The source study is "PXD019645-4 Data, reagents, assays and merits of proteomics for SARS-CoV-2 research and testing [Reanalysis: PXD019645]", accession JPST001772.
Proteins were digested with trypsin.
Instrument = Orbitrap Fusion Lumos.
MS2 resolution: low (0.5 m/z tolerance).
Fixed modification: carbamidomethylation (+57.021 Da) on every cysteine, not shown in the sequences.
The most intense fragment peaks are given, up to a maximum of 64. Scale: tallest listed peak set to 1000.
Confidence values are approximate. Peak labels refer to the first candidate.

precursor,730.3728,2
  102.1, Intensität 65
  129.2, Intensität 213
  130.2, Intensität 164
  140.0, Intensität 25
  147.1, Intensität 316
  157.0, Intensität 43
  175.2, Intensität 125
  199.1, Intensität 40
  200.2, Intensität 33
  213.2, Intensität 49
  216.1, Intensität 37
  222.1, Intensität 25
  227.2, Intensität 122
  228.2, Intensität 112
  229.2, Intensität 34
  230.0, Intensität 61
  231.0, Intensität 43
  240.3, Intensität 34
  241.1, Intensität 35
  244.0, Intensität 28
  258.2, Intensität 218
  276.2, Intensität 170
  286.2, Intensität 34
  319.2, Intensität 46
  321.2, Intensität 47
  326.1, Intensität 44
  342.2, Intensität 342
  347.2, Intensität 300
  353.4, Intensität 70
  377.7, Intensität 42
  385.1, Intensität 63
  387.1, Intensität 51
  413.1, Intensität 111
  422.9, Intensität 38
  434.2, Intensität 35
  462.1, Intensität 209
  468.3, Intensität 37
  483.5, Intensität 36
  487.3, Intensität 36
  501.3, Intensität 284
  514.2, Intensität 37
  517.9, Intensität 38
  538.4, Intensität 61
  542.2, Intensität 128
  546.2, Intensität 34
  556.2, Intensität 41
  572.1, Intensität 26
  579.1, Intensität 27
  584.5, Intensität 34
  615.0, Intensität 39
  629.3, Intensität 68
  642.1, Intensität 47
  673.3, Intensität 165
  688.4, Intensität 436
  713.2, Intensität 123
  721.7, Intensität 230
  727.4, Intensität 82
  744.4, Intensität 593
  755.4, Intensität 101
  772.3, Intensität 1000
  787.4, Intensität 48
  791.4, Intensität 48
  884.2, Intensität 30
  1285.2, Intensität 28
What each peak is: 147.1 y(1), 276.2 y(2), 347.2 y(3), 462.1 y(4), 688.4 y(6), 787.4 y(7), 258.2 b(2), 572.1 b(5), 673.3 b(6), 772.3 b(7), 240.3 b(2)-H2O, 241.1 b(2)-NH3, 468.3 b(4)-NH3, 755.4 b(7)-NH3, 129.2 a(1), 230.0 a(2), 744.4 a(7), 721.7 precursor-H2O²⁺
Suggested sequence: RTVQSTVPEDAEK [confident, 99%]
Mods: none
Formula: C60H102N18O24
Precursor mass error: -0.3 ppm
Measured neutral mass: 1458.731 Da
Order not shown by the fragments: R1-T2, V3-S5, P8-E9